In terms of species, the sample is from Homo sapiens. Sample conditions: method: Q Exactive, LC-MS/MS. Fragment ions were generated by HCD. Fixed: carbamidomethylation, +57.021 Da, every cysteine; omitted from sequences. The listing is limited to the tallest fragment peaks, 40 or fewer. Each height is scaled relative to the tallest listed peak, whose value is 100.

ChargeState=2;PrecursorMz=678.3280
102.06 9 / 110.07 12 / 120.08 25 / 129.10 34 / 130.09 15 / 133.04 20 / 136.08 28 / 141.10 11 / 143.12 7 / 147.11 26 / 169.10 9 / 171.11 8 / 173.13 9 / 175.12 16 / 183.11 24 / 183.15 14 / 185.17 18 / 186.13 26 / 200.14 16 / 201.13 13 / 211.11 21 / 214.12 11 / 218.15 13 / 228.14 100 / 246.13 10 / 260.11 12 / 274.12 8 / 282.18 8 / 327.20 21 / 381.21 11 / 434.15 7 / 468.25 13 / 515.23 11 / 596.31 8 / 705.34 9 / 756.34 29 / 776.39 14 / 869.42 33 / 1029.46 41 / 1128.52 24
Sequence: INVCLCQSYAK (0.90)
PTMs: only the fixed ones
Monoisotopic mass: 1354.6373 Da
Mass error: +3.0 ppm
Bond coverage: 9 of 10
Protein match: Aspartate aminotransferase, mitochondrial (GOT2, P00505)
Protein positions: 269-279
Organism: Homo sapiens
Neutral mass: 1354.641 Da
Order not shown by the fragments: I1-N2
Annotated peaks: y1-H2O (129.10); y1-NH3 (130.09); immonium C(cam) (133.04); immonium Y (136.08); y1 (147.11); internal NV-CO (186.13); a2 (200.14); y2-NH3 (201.13); b2-NH3 (211.11); internal NV (214.12); y2 (218.15); b2 (228.14); internal CL-CO (246.13); internal VC (260.11); internal CL (274.12); b3 (327.20); y3 (381.21); internal CLC (434.15); y4 (468.25); y8++ (515.23); y5 (596.31); y6 (756.34); y7 (869.42); y8 (1029.46); y9 (1128.52)